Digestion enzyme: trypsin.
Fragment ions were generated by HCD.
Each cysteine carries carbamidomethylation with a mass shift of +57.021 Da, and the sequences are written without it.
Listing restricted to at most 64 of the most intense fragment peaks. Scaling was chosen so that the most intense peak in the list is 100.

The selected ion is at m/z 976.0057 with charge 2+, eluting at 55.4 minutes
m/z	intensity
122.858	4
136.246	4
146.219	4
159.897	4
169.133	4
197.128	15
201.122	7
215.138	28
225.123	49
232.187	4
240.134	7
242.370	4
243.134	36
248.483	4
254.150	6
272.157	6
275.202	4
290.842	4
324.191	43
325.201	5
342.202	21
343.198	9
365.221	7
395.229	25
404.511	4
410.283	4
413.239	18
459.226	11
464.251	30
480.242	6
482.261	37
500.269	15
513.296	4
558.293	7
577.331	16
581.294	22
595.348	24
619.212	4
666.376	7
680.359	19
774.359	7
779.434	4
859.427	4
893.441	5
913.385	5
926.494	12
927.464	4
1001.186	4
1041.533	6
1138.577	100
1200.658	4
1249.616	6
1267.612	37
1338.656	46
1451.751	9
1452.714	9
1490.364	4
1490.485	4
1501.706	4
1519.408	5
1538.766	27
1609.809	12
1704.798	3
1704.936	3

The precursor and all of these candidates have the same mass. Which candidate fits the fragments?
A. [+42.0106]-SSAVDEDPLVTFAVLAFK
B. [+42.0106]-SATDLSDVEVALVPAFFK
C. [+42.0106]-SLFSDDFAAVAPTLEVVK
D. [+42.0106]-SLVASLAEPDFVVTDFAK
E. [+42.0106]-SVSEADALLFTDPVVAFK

[+42.0106]-SLVASLAEPDFVVTDFAK, listed as D.

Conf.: confident
Labelled peaks: {"y_3": 365.221, "y_4": 480.242, "y_5": 581.294, "y_6": 680.359, "y_7": 779.434, "y_8": 926.494, "y_9": 1041.533, "y_10": 1138.577, "y_11": 1267.612, "y_12": 1338.656, "y_13": 1451.751, "y_14": 1538.766, "y_15": 1609.809, "b_2": 243.134, "b_3": 342.202, "b_4": 413.239, "b_5": 500.269, "y_2-NH3": 201.122, "y_11-H2O": 1249.616, "b_2-H2O": 225.123, "b_3-H2O": 324.191, "b_4-H2O": 395.229, "b_5-H2O": 482.261, "b_6-H2O": 595.348, "b_7-H2O": 666.376, "a_2": 215.138, "internal-ASLA": 343.198, "internal-PDFV": 459.226, "internal-PDFVV": 558.293}